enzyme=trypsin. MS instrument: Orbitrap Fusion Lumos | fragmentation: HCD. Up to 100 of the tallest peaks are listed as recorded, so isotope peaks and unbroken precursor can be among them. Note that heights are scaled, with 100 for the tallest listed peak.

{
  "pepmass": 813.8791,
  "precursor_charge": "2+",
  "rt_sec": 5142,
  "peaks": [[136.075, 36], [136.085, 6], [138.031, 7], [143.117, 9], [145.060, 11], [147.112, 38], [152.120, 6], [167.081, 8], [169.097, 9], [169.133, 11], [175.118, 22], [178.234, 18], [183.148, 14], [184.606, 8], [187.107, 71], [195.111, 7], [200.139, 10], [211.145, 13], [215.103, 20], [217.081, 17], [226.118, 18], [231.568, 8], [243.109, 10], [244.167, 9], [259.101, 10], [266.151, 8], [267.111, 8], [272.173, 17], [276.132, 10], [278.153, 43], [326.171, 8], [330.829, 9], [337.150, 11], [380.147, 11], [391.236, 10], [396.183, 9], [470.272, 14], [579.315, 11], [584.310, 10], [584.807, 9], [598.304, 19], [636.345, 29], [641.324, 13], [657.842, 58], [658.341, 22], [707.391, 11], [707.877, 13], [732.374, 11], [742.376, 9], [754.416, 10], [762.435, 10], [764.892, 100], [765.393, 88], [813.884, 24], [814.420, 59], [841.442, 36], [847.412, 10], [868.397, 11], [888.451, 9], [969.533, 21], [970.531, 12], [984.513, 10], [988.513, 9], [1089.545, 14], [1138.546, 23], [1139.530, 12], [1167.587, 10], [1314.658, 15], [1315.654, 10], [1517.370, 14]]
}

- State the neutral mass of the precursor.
  Using (m/z − 1.00728) × 2, the mass is 1625.744 Da.

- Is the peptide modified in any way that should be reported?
  Yes, it bears phosphorylation on S4.

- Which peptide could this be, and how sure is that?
  DVFS[+79.9663]EKSLSYLMK (confidence 99%)

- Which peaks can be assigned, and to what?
  136.075 imm. Y
147.112 y1
187.107 a2
215.103 b2
278.153 y2
391.236 y3
584.310 y10-98^2
584.807 y10-98^2 M+1
641.324 y5
657.842 y11-98^2
658.341 y11-98^2 M+1
754.416 y6
764.892 p-98^2
765.393 p-98^2 M+1
841.442 y7
888.451 b8-98
969.533 y8
970.531 y8 M+1
1138.546 b10-98
1167.587 y10-98
1314.658 y11-98
1315.654 y11-98 M+1

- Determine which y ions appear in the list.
  y1, y2, y3, y5, y6, y7 and y8.

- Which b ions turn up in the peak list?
  b2.

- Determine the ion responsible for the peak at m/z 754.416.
  You are looking at y6 at m/z 754.416, which corresponds to the last 6 residues (LSYLMK), charge 1+.